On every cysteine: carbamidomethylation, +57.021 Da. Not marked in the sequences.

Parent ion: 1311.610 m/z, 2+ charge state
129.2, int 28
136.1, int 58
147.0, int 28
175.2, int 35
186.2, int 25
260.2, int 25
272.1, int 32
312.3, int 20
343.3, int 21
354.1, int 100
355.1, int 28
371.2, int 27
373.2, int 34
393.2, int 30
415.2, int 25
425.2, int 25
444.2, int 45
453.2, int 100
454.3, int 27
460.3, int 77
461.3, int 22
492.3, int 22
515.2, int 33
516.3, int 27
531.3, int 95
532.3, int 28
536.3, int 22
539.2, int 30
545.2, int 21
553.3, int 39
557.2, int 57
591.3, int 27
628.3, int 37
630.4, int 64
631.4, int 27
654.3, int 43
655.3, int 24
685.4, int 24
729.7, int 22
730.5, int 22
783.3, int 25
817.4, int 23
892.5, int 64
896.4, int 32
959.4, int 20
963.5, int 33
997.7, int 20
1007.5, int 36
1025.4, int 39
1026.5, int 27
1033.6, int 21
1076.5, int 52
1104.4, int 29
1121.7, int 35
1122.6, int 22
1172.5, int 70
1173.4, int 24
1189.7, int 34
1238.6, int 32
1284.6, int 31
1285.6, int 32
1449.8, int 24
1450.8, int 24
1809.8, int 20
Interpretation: AEAVCDQNAMDDIILASDVVM(+15.99)VAR, good, 90%
PTMs: oxidation on M21; Chemical formula: C107H180N30O40S3; Calculated monoisotopic mass: 2621.2135 Da; Explained intensity: 23%; Backbone bonds with an ion: 11 of 23; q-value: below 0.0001; Order not fixed by the main ion series: A1-A3, D6-A9, M10-I13, S17-V19, M21-A23
Fragment annotation:
* 531.3 = b5
* 892.5 = y8
* 1076.5 = y10
* 628.3 = b6-H2O
* 175.2 = y1
* 1189.7 = y11
* 963.5 = y9
* 272.1 = b3
* 532.3 = b5 isotope
* 591.3 = y5
* 371.2 = b4
* 492.3 = y4
* 343.3 = a4
* 959.4 = b9

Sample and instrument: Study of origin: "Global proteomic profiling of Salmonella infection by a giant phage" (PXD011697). Recorded for this sample: organism: Salmonella enterica serovar Typhimurium; material: cells; medium: M9CA medium with glucose. The digestion used trypsin. Mass spectrometer used: Orbitrap Fusion Lumos. The fragment scans are low resolution (about ±0.5 m/z).